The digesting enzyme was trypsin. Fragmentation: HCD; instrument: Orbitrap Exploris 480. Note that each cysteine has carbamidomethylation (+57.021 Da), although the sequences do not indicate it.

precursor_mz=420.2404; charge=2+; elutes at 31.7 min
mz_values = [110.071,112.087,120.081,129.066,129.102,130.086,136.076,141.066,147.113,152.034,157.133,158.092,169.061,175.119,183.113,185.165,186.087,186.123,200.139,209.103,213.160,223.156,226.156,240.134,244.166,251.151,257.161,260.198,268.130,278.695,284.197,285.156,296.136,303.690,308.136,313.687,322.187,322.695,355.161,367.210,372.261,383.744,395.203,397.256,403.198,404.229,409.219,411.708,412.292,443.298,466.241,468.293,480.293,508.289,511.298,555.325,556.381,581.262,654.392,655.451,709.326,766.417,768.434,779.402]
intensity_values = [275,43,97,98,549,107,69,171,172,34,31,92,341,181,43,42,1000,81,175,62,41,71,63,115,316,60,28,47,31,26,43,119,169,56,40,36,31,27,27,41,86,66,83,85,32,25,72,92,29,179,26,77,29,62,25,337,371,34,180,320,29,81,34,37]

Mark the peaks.
147.113,y1
260.198,y2
397.256,y3
468.293,y4
555.325,y5
654.392,y6
768.434,y7
186.087,b2
285.156,b3
129.102,y1-H2O
130.086,y1-NH3
169.061,b2-NH3
268.130,b3-NH3
355.161,b4-NH3
158.092,a2
257.161,a3
296.136,int(SAH)
322.187,int(AHI)
395.203,int(VSAH)
409.219,int(SAHI)
110.071,imm. H

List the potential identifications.
ANVSAHIK
Assignment confidence: 0.99
Probably co-isolated: GQVLAKPK, charge 2, m/z 420.77; its peaks: y2 244.166, y3 372.261, y4 443.298, y5 556.381, y6 655.451